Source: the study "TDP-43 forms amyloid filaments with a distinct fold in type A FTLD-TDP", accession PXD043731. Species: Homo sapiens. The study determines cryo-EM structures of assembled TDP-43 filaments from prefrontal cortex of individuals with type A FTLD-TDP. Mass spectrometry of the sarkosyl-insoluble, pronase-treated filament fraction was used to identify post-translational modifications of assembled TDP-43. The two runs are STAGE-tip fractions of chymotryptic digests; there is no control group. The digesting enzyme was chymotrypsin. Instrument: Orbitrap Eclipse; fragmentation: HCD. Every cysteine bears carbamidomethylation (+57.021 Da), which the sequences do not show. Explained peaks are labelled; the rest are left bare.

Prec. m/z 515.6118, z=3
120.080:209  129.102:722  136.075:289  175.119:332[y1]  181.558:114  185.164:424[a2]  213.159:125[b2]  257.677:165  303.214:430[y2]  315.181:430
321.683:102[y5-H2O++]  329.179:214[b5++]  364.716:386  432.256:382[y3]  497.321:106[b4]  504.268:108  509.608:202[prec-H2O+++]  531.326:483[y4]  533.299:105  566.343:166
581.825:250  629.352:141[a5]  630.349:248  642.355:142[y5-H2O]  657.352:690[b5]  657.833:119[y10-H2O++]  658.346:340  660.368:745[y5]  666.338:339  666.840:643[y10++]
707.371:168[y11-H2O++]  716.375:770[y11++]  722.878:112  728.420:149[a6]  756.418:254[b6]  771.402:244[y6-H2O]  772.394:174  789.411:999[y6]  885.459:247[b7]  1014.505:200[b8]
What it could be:
1) IVRQCVEEVEKR - 0.99
Molecular formula: C64H113N21O21S
Matched intensity: 67%
Bonds covered: 10 of 11
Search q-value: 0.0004
Organism: Homo sapiens
Observed mass: 1543.814 Da
Stretches of unproven order: R3-Q4